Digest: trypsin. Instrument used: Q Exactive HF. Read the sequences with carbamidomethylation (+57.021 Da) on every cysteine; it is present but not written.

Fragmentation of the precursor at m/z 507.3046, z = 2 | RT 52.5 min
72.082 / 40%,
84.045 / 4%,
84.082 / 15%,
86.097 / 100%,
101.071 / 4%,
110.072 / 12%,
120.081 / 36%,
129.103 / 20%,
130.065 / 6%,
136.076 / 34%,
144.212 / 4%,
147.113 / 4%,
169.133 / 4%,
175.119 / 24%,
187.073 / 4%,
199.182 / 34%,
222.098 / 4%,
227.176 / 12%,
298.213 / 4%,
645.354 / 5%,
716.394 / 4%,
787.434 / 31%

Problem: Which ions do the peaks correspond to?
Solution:
175.12: y1 +R
645.35: y5
716.39: y6 +A
787.43: y7 +A
227.18: b2 +LL
298.21: b3 +A
199.18: a2
72.08: immonium V
84.05: immonium E-H2O
86.10: immonium L/I

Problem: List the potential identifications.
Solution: LLAAEVELR
Estimated confidence: almost certain